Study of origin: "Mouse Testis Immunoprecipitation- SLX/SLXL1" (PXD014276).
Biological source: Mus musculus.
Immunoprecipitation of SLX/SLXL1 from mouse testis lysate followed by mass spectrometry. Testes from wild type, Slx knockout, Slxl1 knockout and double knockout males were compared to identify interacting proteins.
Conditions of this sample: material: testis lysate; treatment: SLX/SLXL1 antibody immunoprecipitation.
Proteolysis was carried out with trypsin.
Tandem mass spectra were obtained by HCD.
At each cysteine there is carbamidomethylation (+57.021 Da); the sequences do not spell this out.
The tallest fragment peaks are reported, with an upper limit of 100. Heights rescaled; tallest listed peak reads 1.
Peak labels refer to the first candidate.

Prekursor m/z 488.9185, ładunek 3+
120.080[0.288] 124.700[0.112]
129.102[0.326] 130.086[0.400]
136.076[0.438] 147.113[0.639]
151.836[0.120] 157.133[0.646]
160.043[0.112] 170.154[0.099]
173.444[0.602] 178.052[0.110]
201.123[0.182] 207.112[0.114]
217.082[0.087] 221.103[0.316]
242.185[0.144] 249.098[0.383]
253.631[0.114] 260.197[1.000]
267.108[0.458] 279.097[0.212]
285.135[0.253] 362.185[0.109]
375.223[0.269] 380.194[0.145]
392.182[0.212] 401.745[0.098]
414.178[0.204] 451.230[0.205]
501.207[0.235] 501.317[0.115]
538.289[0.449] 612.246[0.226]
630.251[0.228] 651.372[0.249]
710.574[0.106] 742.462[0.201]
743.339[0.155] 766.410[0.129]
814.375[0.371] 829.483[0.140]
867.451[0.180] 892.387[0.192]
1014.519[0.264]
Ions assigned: y2 (260.197); a2 (157.133); y1 (147.113); internal EH (267.108); y4 (538.289); imm. Y (136.076); y1-NH3 (130.086); internal EH-H2O (249.098); b7 (814.375); y1-H2O (129.102); imm. F (120.080); y3 (375.223); y8 (1014.519); internal HF (285.135); y5 (651.372); internal HFTD (501.207); internal DLY (392.182); internal YD (279.097); b4 (451.230); internal EHF (414.178); y7 (867.451); internal LEH (380.194); y2-H2O (242.185); y6 (766.410); internal LEH-H2O (362.185); internal TD (217.082)
Candidates: {"ALEHFTDLYDIK": "99%"}
PTMs: none; Molecular formula: C68H101N15O21; Mass error: +2.7 ppm; Matched intensity: 71%; Bonds covered: 8 of 11; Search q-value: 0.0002; Order not shown by the fragments: A1-H4